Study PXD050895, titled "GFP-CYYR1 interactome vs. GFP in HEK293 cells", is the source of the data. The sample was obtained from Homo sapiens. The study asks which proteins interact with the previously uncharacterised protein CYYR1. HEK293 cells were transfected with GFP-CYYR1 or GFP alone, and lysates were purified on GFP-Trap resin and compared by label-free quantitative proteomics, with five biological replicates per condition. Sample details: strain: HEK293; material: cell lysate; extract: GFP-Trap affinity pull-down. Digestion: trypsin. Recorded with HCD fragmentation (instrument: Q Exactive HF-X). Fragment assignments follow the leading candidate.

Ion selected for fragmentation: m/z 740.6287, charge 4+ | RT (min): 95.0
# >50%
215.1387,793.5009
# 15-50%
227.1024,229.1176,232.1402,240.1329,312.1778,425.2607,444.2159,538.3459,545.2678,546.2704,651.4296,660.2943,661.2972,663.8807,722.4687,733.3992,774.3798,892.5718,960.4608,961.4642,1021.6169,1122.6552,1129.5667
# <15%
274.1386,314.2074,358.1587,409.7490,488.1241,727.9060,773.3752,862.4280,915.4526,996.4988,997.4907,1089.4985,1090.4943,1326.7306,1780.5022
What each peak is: {"312.1778": "y2 +HR", "425.2607": "y3 +L", "538.3459": "y4 +L", "651.4296": "y5 +L", "722.4687": "y6 +A", "793.5009": "y7 +A", "892.5718": "y8 +V", "1021.6169": "y9 +E", "1122.6552": "y10 +T", "663.8807": "y12 2+ +GF", "727.9060": "y14 2+ +GA", "215.1387": "b2 +TL", "314.2074": "b3 +V", "227.1024": "internal PE", "229.1176": "internal VE", "358.1587": "internal VEE"}
Call: TLVEEKPYLCPECGAGFTEVAALLLHR (prob. 99%)
Explained intensity: 55%
Backbone bonds with an ion: 13 of 26
Protein's organism: Homo sapiens
Observed mass: 2958.486 Da
Order not shown by the fragments: T1-L2, E4-C13, G14-A15, G16-F17, H26-R27